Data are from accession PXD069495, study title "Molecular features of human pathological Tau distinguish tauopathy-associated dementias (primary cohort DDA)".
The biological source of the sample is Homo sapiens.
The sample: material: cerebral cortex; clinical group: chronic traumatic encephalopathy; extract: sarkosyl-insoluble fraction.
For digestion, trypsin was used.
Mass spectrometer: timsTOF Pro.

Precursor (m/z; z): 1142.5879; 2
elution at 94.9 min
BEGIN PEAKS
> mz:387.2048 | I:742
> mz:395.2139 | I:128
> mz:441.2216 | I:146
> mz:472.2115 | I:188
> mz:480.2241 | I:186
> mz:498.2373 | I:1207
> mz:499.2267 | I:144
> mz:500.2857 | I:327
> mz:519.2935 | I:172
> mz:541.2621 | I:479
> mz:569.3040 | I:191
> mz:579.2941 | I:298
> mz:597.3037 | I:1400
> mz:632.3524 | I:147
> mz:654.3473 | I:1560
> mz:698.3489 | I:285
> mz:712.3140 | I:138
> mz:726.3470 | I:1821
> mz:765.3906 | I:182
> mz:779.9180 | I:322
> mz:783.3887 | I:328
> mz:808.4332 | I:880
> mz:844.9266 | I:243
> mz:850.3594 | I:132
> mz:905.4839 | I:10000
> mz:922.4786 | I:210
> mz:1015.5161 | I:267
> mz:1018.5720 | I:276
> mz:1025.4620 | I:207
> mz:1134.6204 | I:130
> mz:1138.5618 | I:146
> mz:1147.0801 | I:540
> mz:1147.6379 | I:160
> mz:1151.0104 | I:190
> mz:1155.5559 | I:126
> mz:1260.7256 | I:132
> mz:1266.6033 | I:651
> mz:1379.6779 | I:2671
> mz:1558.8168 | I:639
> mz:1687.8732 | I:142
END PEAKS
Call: unidentified
Precursor neutral mass: 2283.161 Da